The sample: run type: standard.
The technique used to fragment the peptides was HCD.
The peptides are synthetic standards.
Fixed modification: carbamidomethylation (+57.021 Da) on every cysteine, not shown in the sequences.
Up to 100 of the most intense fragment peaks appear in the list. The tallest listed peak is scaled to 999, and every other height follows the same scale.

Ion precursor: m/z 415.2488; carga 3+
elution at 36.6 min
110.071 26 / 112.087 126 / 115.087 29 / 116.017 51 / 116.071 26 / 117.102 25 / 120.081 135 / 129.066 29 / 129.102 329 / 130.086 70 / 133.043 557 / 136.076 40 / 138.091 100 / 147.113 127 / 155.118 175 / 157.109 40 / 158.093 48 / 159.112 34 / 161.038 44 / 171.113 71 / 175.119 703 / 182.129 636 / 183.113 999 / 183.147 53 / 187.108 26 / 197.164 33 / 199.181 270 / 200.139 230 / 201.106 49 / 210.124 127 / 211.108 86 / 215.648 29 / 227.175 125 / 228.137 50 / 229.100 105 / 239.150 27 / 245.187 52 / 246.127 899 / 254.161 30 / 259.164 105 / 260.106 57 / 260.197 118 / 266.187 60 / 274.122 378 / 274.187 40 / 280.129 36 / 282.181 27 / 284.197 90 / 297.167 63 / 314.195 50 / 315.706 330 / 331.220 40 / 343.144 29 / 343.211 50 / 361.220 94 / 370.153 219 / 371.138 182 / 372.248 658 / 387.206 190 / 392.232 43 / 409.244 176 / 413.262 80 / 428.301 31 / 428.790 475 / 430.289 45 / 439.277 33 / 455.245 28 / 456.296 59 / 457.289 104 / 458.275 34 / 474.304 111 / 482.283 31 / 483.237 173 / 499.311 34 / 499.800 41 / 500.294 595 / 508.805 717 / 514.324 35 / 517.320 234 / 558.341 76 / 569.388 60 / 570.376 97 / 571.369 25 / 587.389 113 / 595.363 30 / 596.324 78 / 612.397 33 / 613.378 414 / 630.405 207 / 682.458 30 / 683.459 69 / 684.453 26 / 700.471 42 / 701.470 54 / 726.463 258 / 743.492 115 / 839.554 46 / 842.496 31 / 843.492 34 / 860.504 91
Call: QVCLLLSVRR - 99%
Mods: only the fixed ones
Calculated mass: 1242.7231 Da
Backbone bonds with an ion: 9 of 9
Residues the ladder does not order: none
Fragment assignments: {"112.087": "immonium R-17", "133.043": "immonium C(cam)", "157.109": "y(1)-18", "158.093": "y(1)-17", "159.112": "internal SV-28", "175.119": "y(1)", "187.108": "internal SV", "199.181": "internal LL-28", "200.139": "a(2)", "210.124": "b(2)-18", "211.108": "b(2)-17", "215.648": "y(3)(2+)", "227.175": "internal LL", "228.137": "b(2)", "246.127": "internal CL-28", "259.164": "y(4)(2+)", "260.106": "internal VC", "274.122": "internal CL", "314.195": "y(2)-17", "315.706": "y(5)(2+)", "331.220": "y(2)", "343.211": "internal SVR", "370.153": "b(3)-18", "371.138": "b(3)-17", "372.248": "y(6)(2+)", "387.206": "internal CLL", "409.244": "p-18(3+)", "413.262": "y(3)-17", "428.790": "y(7)(2+)", "430.289": "y(3)", "456.296": "internal LSVR", "483.237": "b(4)-18", "499.311": "y(4)-18", "499.800": "y(8)-18(2+)", "500.294": "y(4)-17", "508.805": "y(8)(2+)", "517.320": "y(4)", "558.341": "y(9)(2+)", "596.324": "b(5)-18", "612.397": "y(5)-18", "613.378": "y(5)-17", "630.405": "y(5)", "726.463": "y(6)-17", "743.492": "y(6)", "839.554": "y(7)-17"}